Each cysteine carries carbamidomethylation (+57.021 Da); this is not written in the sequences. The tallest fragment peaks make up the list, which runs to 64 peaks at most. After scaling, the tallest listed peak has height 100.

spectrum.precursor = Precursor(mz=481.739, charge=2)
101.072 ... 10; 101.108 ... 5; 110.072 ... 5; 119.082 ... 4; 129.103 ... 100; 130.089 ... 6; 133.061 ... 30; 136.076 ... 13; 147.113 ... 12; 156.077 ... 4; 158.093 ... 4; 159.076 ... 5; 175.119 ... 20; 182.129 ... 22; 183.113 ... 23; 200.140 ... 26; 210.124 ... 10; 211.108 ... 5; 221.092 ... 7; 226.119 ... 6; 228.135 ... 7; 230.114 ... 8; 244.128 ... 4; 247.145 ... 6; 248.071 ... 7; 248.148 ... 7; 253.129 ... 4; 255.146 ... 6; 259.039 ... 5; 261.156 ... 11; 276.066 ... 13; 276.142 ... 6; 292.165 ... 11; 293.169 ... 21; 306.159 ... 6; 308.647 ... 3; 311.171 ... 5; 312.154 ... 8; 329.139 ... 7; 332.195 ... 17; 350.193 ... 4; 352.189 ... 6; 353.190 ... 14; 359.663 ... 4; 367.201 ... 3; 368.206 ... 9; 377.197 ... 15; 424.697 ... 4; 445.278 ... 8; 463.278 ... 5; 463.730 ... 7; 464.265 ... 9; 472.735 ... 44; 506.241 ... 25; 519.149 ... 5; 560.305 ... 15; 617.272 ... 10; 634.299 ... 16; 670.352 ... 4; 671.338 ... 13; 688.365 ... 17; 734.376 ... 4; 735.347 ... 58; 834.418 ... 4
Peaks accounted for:
y1+: 175.12
y2+: 306.16
y3+: 377.20
y4+: 506.24
y5+: 634.30
y6+: 735.35
y7+: 834.42
b2+: 228.14
y1-NH3+: 158.09
y5-NH3+: 617.27
y5-H2O++: 308.65
y6-NH3++: 359.66
b2-H2O+: 210.12
b2-NH3+: 211.11
b3-H2O+: 311.17
b3-NH3+: 312.15
a1+: 101.07
a2+: 200.14
precursor-H2O++: 472.74
Interpretation: QVTQEAMR (99%)
Mods: none | Formula: C38H67N13O14S | Calculated monoisotopic mass: 961.4651 Da | Share of listed intensity explained: 36% | Bonds covered: 7 of 7 | Organism: Homo sapiens | Neutral mass: 961.463 Da | Residues the ladder does not order: none
Probably co-isolated: DCQDIANK/2 at m/z 482.21, with y1+ 147.11, y2+ 261.16, b2+ 276.07, y3+ 332.20, y4+ 445.28, b4+ 519.15, y5+ 560.31, y6+ 688.37

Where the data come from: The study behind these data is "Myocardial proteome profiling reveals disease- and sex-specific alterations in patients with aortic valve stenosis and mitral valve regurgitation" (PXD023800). Taxonomy: Homo sapiens. Proteolysis: trypsin. The technique used to fragment the peptides was HCD.